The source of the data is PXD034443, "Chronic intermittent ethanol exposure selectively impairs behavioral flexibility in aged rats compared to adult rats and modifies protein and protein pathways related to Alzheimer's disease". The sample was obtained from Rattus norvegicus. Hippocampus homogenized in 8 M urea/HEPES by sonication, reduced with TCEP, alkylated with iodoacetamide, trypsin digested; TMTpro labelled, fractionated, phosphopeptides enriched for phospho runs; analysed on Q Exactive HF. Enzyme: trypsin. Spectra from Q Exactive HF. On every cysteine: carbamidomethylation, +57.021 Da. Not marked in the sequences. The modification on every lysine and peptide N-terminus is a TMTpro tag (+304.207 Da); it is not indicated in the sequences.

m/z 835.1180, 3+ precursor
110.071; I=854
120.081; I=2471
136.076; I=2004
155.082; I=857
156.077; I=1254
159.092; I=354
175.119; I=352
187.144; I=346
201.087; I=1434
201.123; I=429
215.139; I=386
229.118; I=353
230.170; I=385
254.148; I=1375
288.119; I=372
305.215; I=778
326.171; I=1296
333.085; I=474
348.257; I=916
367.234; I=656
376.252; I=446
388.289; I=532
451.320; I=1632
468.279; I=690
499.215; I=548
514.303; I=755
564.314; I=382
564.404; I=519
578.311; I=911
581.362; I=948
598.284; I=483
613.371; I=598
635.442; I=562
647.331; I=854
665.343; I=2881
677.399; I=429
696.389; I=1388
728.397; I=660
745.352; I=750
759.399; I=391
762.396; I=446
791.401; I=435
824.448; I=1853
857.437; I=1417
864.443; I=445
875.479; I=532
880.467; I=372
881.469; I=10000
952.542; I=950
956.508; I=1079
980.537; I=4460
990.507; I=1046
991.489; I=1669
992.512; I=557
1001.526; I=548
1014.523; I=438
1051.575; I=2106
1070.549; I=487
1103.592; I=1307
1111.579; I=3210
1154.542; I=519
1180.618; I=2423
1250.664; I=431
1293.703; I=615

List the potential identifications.
YIDQGVAELVPGVLFVDEVH
Estimated confidence: 0.99

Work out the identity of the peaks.
  881.469 b(5)
  980.537 b(6)
  1111.579 y(10)
  120.081 Imm-F
  1180.618 b(8)
  1051.575 b(7)
  136.076 Imm-Y
  824.448 b(4)
  201.087 AE internal
  696.389 b(3)
  254.148 VPG internal
  156.077 y(1)
  952.542 a(6)
  581.362 b(2)
  155.082 PG internal
  110.071 Imm-H
  305.215 whole tag
  514.303 PGVLF internal
  745.352 y(6)
  468.279 b(1)
  367.234 LVPG internal
  1293.703 b(9)
  613.371 PGVLFV internal
  499.215 y(4)
  598.284 y(5)
  864.443 b(5)-NH3
  1014.523 y(9)
  201.123 ID-CO internal
  229.118 ID internal

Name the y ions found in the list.
y1, y4, y5, y6, y9 and y10.

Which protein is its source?
RuvB-like 1 (Ruvbl1, P60123), residues 286 to 305.

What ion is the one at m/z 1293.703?
The ion observed at m/z 1293.703 is b(9). It represents the first 9 residues (YIDQGVAEL), charge 1+.

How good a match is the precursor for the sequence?
Error -0.4 ppm vs. calculated m/z 835.1183.